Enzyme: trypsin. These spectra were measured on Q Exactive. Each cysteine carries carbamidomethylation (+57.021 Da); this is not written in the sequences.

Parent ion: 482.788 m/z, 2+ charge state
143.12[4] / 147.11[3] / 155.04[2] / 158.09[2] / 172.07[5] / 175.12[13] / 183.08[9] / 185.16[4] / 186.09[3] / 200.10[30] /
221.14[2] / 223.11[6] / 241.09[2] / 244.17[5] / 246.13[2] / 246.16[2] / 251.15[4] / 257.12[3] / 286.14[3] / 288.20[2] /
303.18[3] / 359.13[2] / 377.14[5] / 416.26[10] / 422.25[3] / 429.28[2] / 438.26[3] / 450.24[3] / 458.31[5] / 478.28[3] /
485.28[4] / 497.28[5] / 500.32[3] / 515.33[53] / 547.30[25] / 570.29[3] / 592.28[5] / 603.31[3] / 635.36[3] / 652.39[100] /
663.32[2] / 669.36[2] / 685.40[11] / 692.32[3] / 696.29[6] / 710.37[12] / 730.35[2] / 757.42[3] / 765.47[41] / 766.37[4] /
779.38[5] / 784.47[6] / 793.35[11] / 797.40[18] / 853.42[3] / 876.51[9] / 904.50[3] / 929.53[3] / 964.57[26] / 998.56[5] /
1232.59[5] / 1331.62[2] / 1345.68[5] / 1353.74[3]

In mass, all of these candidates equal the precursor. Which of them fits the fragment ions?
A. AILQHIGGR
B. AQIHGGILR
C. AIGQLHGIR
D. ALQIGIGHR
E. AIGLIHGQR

B.

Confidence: 99%
Labelled peaks: 158.09 -> y1-NH3+, 175.12 -> y1+, 183.08 -> b2-NH3+, 200.10 -> b2+, 251.15 -> internal IH, 288.20 -> y2+, 422.25 -> a4+, 450.24 -> b4+, 458.31 -> y4+, 515.33 -> y5+, 635.36 -> y6-NH3+, 652.39 -> y6+, 765.47 -> y7+, 876.51 -> y8-NH3+, 964.57 -> precursor+